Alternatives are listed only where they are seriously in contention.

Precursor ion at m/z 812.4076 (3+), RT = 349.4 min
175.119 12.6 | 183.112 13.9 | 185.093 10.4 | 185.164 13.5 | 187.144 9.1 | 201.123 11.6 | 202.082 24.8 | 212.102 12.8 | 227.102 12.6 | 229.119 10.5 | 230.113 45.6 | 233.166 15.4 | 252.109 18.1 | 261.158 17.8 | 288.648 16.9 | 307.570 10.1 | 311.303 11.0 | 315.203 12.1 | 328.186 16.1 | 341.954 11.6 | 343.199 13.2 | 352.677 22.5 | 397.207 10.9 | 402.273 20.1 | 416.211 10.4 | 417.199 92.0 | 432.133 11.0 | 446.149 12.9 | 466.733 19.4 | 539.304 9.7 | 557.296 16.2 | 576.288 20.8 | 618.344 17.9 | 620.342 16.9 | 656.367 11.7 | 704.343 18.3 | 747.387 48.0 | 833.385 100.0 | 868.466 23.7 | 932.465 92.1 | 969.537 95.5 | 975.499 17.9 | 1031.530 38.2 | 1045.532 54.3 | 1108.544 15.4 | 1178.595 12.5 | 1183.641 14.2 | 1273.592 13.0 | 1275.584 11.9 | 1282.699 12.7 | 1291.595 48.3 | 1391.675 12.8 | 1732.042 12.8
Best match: HNPNLQEVLVDSNDIETDAAIK (0.99)
Precursor error: +1.4 ppm
Intensity explained: 56%
Cleavages seen: 11 of 21
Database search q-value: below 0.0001
Protein match: Ran-GTPase activating protein 1 C-terminal domain-containing protein (TRIADDRAFT_56415, B3RY26)
Observed mass: 2434.201 Da
Assignments:
175.119 12.6 [unassigned] | 183.112 13.9 [unassigned] | 185.093 10.4 [unassigned] | 185.164 13.5 [unassigned] | 187.144 9.1 [unassigned] | 201.123 11.6 [internal EV-CO] | 202.082 24.8 [internal SN] | 212.102 12.8 [internal NP] | 227.102 12.6 [unassigned] | 229.119 10.5 [internal EV] | 230.113 45.6 [unassigned] | 233.166 15.4 [unassigned] | 252.109 18.1 [b2] | 261.158 17.8 [unassigned] | 288.648 16.9 [b5 2+] | 307.570 10.1 [unassigned] | 311.303 11.0 [unassigned] | 315.203 12.1 [unassigned] | 328.186 16.1 [internal LVD] | 341.954 11.6 [unassigned] | 343.199 13.2 [unassigned] | 352.677 22.5 [b6 2+] | 397.207 10.9 [unassigned] | 402.273 20.1 [y4] | 416.211 10.4 [unassigned] | 417.199 92.0 [b7 2+] | 432.133 11.0 [internal DSND] | 446.149 12.9 [unassigned] | 466.733 19.4 [b8 2+] | 539.304 9.7 [unassigned] | 557.296 16.2 [unassigned] | 576.288 20.8 [b5] | 618.344 17.9 [y6] | 620.342 16.9 [unassigned] | 656.367 11.7 [unassigned] | 704.343 18.3 [b6] | 747.387 48.0 [y7] | 833.385 100.0 [b7] | 868.466 23.7 [unassigned] | 932.465 92.1 [b8] | 969.537 95.5 [unassigned] | 975.499 17.9 [y9] | 1031.530 38.2 [unassigned] | 1045.532 54.3 [b9] | 1108.544 15.4 [unassigned] | 1178.595 12.5 [unassigned] | 1183.641 14.2 [unassigned] | 1273.592 13.0 [y12-H2O] | 1275.584 11.9 [unassigned] | 1282.699 12.7 [unassigned] | 1291.595 48.3 [y12] | 1391.675 12.8 [unassigned] | 1732.042 12.8 [unassigned]

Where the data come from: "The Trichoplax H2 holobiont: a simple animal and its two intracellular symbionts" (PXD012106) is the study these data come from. Sampled organism(s): Trichoplax sp. H2. Sample details: material: whole animals. Peptides were produced with trypsin as the protease. The fragmentation method was HCD, and the measurements were made on Q Exactive.